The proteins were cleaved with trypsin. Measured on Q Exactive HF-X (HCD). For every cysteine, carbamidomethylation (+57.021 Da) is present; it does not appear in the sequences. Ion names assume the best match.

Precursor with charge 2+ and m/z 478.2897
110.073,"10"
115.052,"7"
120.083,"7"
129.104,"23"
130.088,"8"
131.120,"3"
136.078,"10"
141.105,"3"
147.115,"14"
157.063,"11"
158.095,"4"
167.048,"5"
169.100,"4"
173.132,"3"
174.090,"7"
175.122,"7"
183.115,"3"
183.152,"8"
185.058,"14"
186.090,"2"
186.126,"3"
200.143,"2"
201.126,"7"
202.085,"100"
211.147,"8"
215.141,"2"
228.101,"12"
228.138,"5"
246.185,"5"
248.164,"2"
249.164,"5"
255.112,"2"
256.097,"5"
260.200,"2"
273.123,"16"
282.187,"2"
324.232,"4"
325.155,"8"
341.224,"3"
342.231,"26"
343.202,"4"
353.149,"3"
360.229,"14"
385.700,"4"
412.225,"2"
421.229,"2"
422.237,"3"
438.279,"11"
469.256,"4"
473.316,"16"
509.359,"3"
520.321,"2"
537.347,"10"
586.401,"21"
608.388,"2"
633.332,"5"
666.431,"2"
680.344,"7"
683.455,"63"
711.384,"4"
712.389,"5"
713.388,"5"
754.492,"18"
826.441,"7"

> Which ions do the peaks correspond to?
147.115 is y1 +K | 246.185 is y2 +V | 360.229 is y3 +N | 473.316 is y4 +L | 586.401 is y5 +L | 683.455 is y6 +P | 342.231 is y6^2+ | 754.492 is y7 +A | 202.085 is b2 +SN | 273.123 is b3 +A | 129.104 is y1-H2O | 130.088 is y1-NH3 | 343.202 is y3-NH3 | 666.431 is y6-NH3 | 185.058 is b2-NH3 | 255.112 is b3-H2O | 256.097 is b3-NH3 | 353.149 is b4-NH3 | 174.090 is a2 | 141.105 is internal AP-CO | 158.095 is internal NA-CO | 169.100 is internal AP | 183.152 is internal PL-CO | 186.090 is internal NA | 200.143 is internal LN-CO | 211.147 is internal PL | 228.138 is internal LN | 282.187 is internal APL | 324.232 is internal PLL | 341.224 is internal LLN | 438.279 is internal PLLN | 537.347 is internal PLLNV

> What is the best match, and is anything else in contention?
SNAPLLNVK (prob. 99%)

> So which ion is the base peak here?
m/z 202.085 is b2: the first 2 residues (SN), charge 1+.

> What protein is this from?
TetR/AcrR family transcriptional regulator (lmrA, A0A1D2KN12, Brochothrix thermosphacta), residues 176 to 184.

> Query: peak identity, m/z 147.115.
m/z 147.115 is assigned as y1, that is, the last residue (K), charge 1+.

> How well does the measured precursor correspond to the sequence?
By calculation the m/z is 478.2822, which means an error of +15.7 ppm.